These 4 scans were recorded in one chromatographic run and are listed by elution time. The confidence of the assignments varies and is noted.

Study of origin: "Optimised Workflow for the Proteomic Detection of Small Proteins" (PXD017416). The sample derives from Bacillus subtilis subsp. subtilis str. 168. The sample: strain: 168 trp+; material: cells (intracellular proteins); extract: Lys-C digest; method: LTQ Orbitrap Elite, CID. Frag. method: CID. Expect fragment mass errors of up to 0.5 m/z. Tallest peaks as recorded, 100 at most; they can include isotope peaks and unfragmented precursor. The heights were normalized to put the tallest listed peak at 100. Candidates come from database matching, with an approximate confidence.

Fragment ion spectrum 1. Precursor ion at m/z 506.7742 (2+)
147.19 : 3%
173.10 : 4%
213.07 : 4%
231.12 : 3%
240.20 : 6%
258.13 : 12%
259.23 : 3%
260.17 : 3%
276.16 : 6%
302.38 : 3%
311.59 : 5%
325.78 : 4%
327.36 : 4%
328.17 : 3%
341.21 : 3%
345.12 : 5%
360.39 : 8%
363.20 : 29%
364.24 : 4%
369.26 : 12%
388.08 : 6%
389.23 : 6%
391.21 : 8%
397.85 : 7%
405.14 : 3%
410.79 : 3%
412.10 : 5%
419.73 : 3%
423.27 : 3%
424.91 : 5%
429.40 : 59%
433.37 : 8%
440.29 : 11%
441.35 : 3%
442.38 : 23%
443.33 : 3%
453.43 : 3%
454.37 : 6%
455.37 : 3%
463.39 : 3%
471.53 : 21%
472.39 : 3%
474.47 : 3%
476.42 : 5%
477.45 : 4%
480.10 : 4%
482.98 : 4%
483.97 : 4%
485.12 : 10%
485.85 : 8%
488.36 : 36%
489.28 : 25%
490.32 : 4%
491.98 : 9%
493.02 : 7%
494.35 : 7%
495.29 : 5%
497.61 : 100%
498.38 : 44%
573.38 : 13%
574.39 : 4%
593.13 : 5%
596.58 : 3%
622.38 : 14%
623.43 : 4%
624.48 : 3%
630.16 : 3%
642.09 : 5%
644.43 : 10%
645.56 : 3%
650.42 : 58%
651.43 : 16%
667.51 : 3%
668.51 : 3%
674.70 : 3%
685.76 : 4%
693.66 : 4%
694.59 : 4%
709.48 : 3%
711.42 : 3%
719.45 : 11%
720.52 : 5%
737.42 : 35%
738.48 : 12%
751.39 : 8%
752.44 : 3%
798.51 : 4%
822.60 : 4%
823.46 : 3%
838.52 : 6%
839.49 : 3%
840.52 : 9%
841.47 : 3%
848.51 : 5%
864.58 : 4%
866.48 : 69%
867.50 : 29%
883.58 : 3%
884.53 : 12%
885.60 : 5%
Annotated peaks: y1 +K (147.19), y2 +E (276.16), y3 +S (363.20), y4 +I (476.42), y5 +P (573.38), y6 +A (644.43), y8^2 +GR (429.40), b2 +[+26.0157]-EG (213.07), b3 +R (369.26), b4 +A (440.29), b6 +PI (650.42), b7 +S (737.42), b8 +E (866.48), y2-H2O (258.13), y8-NH3 (840.52), b4-NH3 (423.27), b7-H2O (719.45), b8-H2O (848.51), a3 (341.21), a6 (622.38), prec-H2O^2 (497.61), y3 13C (364.24), b4 13C (441.35), y5 13C (574.39), y6 13C (645.56), b6 13C (651.43), b7-H2O 13C (720.52), b7 13C (738.48), y8-NH3 13C (841.47), b8 13C (867.50)
Match: [+26.0157]-EGRAPISEK
ID confidence: 80%
Alternative assignments: n/a

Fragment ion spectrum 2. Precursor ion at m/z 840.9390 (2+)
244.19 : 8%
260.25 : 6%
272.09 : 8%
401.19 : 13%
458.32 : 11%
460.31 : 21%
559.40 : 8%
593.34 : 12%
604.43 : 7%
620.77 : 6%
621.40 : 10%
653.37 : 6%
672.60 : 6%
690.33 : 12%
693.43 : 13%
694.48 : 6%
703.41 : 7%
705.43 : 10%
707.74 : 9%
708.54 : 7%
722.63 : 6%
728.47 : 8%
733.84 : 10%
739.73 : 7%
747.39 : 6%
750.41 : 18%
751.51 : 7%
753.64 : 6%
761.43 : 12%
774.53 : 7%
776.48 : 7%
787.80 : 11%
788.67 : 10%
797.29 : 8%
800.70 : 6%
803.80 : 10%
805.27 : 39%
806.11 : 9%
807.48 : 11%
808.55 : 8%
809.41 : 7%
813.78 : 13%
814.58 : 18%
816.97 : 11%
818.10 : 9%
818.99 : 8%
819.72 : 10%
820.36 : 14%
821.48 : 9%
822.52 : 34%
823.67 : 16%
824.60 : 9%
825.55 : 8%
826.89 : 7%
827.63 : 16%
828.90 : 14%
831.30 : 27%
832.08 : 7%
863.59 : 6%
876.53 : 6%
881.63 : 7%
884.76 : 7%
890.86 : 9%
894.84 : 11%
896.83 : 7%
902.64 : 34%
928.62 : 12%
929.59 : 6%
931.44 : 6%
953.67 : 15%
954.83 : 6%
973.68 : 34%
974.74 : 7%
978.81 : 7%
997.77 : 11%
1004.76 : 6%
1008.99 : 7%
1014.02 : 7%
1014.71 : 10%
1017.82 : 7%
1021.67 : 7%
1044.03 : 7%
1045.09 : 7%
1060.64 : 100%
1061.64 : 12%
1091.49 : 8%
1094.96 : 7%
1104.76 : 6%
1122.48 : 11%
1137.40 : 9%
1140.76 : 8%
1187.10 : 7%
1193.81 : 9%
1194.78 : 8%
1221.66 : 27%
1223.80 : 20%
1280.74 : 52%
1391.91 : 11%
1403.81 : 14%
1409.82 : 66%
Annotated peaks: y2 +LK (260.25), y4 +TV (460.31), y5 +V (559.40), y6 +L (672.60), y8 +DD (902.64), y9 +A (973.68), y10 +S (1060.64), y11 +Y (1223.80), y12 +G (1280.74), y13 +E (1409.82), y13^2 (705.43), b3 +[+57.0215]-TLE (401.19), b4 +G (458.32), b5 +Y (621.40), b10 (1122.48), b11 +V (1221.66), b6-H2O (690.33), b7-H2O (761.43), b8-H2O (876.53), b13-H2O (1403.81), a2 (244.19), a5 (593.34), y9 13C (974.74), y10 13C (1061.64)
Match: [+57.0215]-TLEGYSADDLVTVLK
ID confidence: 35%
Alternative assignments: TLE[+57.0215]GYSADDLVTVLK 15%

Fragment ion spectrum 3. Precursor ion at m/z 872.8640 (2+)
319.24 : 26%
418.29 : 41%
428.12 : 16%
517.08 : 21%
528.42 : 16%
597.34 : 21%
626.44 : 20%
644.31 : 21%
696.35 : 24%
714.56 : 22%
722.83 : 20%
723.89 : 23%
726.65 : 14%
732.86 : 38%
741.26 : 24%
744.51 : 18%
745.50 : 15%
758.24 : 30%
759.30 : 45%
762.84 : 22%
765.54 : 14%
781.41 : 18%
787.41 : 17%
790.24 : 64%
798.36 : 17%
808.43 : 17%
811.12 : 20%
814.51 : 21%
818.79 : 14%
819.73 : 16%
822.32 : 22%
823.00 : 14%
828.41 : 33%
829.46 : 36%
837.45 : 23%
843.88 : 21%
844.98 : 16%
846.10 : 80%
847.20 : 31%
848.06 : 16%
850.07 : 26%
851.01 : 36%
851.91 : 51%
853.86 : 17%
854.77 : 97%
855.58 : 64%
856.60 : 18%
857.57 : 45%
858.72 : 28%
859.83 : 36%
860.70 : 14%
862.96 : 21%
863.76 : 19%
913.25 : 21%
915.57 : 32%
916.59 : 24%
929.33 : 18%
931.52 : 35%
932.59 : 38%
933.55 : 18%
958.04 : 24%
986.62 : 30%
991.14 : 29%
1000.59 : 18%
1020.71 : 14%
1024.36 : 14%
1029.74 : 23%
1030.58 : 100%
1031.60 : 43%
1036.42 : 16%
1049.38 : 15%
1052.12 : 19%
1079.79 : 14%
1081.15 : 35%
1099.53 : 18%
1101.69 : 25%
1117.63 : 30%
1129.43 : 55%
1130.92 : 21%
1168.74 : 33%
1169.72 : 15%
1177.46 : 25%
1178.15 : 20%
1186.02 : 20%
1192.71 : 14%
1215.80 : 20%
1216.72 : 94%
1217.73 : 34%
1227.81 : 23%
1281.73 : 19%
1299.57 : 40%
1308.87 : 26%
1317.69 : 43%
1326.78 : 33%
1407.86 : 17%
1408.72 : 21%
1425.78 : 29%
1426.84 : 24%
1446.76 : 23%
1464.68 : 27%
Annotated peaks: y3 +FDF (428.12), y7 (814.51), y8 +N[+0.9840] (929.33), y9 +G (986.62), y10 +D (1101.69), y14^2 (808.43), b5 (644.31), b6 +D (759.30), b8 +GN[+0.9840] (931.52), b10 +GE (1117.63), b12 +SL (1317.69), b13 +F (1464.68), b5-H2O (626.44), b7-H2O (798.36), b10-H2O (1099.53), b12-H2O (1299.57), b13-H2O (1446.76)
Match: EKQEEDGN[+0.9840]GESLFDF
ID confidence: 98%
Alternative assignments: n/a

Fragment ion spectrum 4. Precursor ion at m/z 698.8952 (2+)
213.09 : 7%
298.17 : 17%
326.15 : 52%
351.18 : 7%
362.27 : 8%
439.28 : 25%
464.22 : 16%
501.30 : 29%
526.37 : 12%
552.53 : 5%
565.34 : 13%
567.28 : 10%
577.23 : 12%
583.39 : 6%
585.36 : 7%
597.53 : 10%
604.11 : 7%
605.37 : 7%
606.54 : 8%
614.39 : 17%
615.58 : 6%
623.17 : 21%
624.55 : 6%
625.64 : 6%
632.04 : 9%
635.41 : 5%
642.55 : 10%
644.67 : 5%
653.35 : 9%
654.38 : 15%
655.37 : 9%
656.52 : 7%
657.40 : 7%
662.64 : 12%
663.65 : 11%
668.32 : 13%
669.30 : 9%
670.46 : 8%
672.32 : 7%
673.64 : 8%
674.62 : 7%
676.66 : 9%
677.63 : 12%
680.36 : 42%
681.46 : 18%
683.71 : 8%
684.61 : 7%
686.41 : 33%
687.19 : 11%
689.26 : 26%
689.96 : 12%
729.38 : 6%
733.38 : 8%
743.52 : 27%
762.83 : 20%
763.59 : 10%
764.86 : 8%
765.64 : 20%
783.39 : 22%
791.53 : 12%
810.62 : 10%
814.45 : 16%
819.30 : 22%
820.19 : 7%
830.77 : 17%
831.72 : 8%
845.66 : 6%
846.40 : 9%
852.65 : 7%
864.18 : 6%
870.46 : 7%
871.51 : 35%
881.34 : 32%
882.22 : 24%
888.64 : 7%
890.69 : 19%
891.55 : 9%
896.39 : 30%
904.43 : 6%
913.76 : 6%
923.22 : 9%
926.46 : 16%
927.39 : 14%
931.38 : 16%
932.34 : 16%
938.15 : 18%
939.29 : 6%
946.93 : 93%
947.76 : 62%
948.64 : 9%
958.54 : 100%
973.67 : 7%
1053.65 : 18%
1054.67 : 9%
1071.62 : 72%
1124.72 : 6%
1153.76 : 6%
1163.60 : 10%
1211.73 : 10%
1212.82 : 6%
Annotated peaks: y5 (501.30), y6 +L (614.39), y7 +E (743.52), y8 +A (814.45), y9 +G (871.51), y10 +S (958.54), y11 +I (1071.62), b2 +[+26.0157]-IW (326.15), b3 +I (439.28), b4 +S (526.37), b5 +G (583.39), b6 +A (654.38), b7 +E (783.39), b8 +L (896.39), b11 +PAV (1163.60), b5-H2O (565.34), a2 (298.17), prec-H2O^2 (689.96), y6 13C (615.58)
Match: [+26.0157]-IWISGAELPAVSK
ID confidence: 70%
Alternative assignments: n/a